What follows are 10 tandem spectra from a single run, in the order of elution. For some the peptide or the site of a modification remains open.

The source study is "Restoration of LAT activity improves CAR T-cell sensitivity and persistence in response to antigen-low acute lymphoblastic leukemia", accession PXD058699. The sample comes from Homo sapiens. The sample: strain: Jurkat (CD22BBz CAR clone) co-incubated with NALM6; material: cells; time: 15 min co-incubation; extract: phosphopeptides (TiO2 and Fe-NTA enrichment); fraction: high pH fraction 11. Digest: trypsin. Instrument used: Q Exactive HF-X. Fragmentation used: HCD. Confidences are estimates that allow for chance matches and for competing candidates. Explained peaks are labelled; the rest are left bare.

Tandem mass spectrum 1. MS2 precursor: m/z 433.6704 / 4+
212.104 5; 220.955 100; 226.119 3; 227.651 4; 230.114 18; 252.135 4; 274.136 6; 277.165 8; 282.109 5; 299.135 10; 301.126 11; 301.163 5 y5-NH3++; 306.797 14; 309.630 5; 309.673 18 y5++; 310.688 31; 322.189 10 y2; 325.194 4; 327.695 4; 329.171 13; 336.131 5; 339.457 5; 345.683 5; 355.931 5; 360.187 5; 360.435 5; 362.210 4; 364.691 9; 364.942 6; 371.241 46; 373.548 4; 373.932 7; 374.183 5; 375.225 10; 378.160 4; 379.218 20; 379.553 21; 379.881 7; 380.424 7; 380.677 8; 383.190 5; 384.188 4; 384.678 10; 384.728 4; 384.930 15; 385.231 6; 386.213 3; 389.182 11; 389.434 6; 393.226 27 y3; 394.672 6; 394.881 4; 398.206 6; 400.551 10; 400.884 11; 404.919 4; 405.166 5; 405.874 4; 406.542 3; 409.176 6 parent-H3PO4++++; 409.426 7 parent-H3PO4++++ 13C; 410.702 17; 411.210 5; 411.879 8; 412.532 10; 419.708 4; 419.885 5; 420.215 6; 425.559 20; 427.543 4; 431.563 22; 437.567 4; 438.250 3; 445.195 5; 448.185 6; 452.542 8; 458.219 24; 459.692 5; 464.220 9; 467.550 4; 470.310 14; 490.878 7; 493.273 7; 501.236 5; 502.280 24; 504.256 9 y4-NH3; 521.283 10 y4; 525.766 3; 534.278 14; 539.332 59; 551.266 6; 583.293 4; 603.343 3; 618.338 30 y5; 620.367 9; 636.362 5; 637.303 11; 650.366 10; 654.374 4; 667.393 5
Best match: YHS(+79.97)RS(+79.97)RS(+79.97)PQAFR (confidence 0.55)

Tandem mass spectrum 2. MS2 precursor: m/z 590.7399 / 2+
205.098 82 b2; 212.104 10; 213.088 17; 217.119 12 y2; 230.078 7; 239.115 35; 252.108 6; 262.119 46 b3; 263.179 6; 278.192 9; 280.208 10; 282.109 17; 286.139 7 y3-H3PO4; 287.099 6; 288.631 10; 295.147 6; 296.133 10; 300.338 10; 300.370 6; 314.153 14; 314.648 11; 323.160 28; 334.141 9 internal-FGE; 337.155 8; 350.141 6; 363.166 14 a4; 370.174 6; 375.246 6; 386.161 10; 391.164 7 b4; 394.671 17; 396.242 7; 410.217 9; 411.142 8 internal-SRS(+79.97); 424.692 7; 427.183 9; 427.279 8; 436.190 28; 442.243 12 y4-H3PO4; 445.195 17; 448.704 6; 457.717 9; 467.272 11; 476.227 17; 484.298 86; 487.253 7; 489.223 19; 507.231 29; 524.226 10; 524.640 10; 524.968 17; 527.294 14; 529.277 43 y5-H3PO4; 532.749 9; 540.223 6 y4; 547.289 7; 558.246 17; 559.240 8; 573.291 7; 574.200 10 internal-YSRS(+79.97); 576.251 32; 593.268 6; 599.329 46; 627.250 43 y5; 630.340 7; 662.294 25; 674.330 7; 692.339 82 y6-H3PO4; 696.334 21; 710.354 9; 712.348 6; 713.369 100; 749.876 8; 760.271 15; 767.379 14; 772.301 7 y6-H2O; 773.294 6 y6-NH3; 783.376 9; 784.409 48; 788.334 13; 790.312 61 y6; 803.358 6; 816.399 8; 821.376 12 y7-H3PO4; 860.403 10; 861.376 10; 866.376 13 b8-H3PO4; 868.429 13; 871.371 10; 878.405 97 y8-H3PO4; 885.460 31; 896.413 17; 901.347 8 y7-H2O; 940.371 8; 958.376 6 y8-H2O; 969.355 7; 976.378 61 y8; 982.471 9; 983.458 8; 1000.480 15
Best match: GFGEYSRS(+79.97)PT (confidence 0.95)
Modifications: phosphorylation on S8 | Elemental formula: C48H70N13O20P

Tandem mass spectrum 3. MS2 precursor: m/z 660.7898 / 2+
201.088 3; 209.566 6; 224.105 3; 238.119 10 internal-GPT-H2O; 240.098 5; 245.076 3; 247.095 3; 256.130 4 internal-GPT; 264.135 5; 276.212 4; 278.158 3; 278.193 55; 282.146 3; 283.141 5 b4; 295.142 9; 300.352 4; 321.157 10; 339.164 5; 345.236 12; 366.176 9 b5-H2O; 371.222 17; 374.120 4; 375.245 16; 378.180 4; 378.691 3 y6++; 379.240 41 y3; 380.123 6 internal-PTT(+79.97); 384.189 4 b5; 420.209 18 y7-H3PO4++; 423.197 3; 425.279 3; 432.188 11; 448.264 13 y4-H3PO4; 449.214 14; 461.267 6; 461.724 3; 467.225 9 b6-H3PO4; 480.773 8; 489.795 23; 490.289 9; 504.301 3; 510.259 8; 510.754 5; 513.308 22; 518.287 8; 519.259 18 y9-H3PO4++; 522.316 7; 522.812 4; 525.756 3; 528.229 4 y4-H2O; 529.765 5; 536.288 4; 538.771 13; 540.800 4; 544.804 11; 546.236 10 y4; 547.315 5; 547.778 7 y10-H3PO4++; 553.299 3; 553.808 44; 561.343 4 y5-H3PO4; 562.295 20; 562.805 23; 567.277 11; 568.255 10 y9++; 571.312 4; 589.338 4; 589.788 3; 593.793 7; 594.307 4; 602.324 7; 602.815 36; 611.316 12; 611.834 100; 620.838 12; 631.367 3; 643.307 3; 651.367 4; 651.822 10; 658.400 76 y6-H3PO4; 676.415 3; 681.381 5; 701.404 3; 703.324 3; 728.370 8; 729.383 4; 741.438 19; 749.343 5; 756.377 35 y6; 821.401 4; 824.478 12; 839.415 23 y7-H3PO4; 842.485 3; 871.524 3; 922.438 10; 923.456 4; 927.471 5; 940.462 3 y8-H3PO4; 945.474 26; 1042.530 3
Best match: AGGPTT(+79.97)PLS(+79.97)PTR(+6.02) (confidence 0.99)
Modifications: phosphorylation on T6, phosphorylation on S9 and a heavy SILAC label on R12 | Elemental formula: C43[13C]6H85N15O23P2

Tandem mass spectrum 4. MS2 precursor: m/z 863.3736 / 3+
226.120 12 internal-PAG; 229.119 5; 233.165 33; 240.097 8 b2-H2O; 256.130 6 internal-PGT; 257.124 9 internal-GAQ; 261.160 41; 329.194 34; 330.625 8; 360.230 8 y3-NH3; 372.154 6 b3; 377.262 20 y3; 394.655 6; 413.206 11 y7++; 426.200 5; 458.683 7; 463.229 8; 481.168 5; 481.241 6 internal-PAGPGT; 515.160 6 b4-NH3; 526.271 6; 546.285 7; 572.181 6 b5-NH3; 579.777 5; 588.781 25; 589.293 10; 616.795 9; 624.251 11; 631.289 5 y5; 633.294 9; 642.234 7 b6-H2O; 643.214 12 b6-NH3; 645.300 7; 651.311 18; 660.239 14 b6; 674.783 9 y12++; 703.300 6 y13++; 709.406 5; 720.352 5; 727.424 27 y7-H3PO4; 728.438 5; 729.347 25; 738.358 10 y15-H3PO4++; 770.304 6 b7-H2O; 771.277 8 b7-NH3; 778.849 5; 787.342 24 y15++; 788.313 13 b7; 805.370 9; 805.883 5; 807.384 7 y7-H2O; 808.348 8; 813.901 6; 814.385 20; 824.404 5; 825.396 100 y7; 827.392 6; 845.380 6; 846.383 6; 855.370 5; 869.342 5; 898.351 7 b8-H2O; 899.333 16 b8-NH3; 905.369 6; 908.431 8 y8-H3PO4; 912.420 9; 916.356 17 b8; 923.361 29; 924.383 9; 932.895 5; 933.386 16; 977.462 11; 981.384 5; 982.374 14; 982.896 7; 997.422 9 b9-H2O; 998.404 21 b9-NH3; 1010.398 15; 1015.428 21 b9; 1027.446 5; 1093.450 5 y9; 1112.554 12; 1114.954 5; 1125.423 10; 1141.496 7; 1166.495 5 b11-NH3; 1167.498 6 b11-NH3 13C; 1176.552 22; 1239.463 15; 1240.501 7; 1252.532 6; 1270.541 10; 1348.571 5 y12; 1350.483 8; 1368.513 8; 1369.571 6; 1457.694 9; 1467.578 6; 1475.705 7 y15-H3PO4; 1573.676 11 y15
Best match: QENC(+57.02)GAQQVPAGPGTST(+79.97)PPSS(+79.97)PVR(+6.02) (confidence 0.65); QENC(+57.02)GAQQVPAGPGTST(+79.97)PPS(+79.97)SPVR(+6.02) (confidence 0.25); QENC(+57.02)GAQQVPAGPGTS(+79.97)TPPSS(+79.97)PVR(+6.02) (confidence 0.05)

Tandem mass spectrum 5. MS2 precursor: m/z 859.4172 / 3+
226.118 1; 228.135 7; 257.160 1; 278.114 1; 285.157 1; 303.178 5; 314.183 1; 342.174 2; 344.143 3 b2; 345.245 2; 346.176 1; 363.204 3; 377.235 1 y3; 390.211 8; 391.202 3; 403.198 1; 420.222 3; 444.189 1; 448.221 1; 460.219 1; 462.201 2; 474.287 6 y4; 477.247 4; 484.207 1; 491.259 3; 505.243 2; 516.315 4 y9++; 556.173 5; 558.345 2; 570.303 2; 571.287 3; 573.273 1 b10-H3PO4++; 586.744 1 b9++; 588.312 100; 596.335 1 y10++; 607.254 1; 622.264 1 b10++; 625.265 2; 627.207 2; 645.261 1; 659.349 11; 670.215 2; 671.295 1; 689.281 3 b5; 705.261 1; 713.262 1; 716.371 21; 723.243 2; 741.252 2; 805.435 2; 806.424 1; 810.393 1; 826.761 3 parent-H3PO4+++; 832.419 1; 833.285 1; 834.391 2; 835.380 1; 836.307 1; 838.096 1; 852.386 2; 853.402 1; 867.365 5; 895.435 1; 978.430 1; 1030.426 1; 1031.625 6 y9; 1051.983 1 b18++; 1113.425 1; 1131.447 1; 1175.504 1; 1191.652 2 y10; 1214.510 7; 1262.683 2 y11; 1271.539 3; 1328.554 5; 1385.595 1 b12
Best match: R(+6.02)T(+79.97)PTM(+15.99)PQEEAAAC(+57.02)PPHILPPEK(+4.03) (confidence 0.85); R(+6.02)TPT(+79.97)M(+15.99)PQEEAAAC(+57.02)PPHILPPEK(+4.03) (confidence 0.05)
Modifications: a heavy SILAC label on R1, phosphorylation on T2, oxidation on M5, carbamidomethylation on C13 and a SILAC label on K22 | Elemental formula: C101[13C]6H169[2H]4N30O37PS2

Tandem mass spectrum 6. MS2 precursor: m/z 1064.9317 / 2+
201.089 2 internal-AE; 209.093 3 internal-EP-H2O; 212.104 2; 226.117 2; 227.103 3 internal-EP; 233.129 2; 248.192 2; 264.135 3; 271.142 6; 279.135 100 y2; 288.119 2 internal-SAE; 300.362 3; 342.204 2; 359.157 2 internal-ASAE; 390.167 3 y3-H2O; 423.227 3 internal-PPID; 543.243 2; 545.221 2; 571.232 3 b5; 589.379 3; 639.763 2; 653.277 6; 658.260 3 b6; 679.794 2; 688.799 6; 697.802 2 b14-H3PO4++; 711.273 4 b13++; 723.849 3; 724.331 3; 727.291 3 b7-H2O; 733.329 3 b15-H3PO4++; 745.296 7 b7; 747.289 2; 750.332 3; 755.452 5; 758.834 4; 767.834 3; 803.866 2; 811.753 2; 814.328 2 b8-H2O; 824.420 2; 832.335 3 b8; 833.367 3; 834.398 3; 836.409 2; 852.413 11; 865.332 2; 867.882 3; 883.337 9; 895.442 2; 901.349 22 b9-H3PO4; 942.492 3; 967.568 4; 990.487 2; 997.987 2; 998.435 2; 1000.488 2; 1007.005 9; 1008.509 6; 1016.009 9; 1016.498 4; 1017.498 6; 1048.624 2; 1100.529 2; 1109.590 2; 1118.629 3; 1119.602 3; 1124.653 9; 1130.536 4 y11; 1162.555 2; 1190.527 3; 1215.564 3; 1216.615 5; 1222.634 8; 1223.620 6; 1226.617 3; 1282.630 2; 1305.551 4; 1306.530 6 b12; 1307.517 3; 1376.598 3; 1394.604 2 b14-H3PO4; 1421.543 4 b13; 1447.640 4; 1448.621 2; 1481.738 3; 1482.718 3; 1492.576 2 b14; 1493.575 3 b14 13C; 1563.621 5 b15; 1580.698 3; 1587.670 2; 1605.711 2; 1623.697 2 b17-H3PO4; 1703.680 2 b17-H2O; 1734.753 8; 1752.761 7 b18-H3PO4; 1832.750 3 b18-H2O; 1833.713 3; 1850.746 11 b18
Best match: TATC(+57.02)HSSSS(+79.97)PPIDAASAEPY (confidence 0.95)
Modifications: carbamidomethylation on C4 and phosphorylation on S9 | Elemental formula: C85H130N23O37PS

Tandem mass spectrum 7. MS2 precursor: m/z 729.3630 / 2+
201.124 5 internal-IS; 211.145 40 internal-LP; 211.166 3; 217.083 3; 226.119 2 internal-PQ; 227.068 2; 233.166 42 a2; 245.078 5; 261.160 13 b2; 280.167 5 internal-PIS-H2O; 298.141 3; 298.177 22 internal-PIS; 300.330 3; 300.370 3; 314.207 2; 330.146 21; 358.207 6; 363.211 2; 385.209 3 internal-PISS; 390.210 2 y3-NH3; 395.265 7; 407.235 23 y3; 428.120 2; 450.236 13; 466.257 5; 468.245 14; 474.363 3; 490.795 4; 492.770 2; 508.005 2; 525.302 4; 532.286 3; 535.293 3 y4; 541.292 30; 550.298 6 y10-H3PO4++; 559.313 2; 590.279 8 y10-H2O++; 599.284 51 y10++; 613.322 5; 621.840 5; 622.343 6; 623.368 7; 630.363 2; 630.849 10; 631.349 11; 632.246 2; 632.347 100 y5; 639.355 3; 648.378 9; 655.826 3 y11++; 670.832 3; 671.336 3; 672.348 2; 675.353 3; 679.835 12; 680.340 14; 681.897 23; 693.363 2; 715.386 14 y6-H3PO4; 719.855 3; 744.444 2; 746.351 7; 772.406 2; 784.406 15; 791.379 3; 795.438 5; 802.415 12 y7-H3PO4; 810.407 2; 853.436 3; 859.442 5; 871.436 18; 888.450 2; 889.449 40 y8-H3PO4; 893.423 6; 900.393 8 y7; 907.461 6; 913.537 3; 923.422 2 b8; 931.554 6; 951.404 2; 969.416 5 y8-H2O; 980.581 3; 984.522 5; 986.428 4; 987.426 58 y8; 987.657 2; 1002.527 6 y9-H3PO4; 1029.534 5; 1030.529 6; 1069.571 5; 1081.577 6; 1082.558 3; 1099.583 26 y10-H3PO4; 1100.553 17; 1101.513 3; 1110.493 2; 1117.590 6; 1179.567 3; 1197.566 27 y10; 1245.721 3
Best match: FLPISST(+79.97)PQPER(+6.02) (confidence 0.95)
Modifications: phosphorylation on T7 and a heavy SILAC label on R12 | Elemental formula: C56[13C]6H99N16O22P

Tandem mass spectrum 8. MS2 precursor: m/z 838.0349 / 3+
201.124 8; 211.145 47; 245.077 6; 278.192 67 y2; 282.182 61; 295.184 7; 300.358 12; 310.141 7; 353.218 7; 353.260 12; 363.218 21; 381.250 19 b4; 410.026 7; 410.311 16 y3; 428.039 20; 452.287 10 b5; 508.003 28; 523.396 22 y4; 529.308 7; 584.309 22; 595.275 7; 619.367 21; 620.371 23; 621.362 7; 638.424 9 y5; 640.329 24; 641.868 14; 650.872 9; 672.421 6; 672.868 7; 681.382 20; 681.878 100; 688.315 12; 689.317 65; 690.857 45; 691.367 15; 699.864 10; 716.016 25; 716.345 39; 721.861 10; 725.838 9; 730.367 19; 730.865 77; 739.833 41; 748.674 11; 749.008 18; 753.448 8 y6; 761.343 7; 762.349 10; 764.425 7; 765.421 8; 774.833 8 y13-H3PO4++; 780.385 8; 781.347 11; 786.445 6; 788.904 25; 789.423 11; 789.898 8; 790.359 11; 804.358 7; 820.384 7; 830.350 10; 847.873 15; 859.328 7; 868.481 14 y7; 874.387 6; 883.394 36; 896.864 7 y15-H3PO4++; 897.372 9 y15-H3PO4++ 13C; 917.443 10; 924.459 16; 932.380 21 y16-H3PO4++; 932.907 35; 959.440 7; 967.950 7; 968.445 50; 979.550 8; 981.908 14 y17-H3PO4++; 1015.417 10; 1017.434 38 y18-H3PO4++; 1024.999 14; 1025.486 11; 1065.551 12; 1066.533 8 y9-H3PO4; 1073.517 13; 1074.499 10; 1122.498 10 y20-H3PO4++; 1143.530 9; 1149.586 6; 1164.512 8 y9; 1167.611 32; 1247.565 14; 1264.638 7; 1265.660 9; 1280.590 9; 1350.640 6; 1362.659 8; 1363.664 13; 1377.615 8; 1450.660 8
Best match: AVPIAVADEGES(+79.97)ES(+79.97)EDDDLK(+4.03)PR(+6.02) (confidence 0.99)
Modifications: phosphorylation on S12, phosphorylation on S14, a SILAC label on K20 and a heavy SILAC label on R22 | Elemental formula: C91[13C]6H154[2H]4N26O47P2

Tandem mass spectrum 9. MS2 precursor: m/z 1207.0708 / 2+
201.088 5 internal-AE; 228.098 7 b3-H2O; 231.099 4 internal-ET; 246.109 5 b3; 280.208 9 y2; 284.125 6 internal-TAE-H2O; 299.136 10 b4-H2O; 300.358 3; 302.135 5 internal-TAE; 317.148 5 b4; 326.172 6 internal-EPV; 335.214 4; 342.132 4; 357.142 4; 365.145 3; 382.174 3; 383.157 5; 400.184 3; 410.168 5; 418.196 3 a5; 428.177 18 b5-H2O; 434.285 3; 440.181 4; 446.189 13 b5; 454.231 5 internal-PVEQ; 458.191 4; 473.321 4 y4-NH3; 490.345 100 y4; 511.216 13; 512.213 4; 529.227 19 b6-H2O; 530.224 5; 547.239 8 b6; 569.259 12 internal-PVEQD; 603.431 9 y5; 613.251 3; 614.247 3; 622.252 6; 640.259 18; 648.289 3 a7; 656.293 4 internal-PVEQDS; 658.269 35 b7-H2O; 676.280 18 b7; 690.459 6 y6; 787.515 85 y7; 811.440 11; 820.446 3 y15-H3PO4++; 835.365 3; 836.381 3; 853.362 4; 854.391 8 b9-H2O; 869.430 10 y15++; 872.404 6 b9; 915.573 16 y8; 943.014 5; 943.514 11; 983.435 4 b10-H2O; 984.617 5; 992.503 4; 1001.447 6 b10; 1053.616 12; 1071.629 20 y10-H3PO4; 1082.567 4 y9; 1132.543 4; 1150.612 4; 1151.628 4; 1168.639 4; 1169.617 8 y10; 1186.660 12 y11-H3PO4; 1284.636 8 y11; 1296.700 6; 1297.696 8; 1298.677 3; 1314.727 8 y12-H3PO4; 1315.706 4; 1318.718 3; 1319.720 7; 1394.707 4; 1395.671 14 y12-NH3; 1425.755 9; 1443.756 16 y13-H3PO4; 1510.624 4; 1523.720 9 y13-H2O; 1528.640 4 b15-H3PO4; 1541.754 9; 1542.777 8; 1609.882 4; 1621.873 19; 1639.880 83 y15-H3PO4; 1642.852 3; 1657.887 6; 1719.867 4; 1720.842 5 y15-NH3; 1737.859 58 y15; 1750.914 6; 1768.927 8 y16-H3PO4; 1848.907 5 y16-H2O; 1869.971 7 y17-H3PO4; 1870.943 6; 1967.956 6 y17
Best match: SGTAETEPVEQDSS(+79.97)QPSLPLVR(+6.02) (confidence 0.85); SGTAETEPVEQDS(+79.97)SQPSLPLVR(+6.02) (confidence 0.10)
Modifications: phosphorylation on S14 and a heavy SILAC label on R22 | Elemental formula: C91[13C]6H160N27O42P

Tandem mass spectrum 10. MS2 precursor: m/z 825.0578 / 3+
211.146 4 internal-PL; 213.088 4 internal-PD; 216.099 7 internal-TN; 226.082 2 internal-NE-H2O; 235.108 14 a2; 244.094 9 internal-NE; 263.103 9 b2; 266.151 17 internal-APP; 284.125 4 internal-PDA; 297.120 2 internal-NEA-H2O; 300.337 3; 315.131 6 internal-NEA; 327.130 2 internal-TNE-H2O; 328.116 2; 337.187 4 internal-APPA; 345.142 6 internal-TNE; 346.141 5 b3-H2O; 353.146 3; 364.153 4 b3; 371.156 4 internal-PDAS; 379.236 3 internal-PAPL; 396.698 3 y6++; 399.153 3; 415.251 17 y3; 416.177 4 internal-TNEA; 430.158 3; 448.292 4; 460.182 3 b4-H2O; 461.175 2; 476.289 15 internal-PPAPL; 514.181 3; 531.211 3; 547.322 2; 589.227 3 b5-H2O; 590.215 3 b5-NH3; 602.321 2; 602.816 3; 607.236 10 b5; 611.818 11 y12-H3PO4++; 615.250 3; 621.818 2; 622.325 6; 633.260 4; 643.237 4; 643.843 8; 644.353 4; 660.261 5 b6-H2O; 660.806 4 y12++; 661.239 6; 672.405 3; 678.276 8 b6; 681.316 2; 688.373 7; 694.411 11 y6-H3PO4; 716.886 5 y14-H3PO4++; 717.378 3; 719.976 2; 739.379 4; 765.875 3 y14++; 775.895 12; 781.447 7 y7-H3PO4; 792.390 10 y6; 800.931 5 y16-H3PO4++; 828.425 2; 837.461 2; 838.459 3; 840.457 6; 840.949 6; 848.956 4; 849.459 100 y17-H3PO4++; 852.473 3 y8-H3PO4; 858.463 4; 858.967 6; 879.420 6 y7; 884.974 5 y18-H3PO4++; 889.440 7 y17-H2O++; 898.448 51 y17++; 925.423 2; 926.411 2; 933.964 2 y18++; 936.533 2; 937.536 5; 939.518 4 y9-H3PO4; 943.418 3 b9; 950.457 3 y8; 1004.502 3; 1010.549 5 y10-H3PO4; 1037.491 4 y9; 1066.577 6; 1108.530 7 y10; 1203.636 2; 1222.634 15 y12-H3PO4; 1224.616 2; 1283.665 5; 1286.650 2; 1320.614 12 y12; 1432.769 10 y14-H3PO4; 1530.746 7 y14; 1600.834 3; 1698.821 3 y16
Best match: DFTNEAPPAPLPDASASPLS(+79.97)PHR(+6.02) (confidence 0.99)
Modifications: phosphorylation on S20 and a heavy SILAC label on R23 | Elemental formula: C99[13C]6H160N29O38P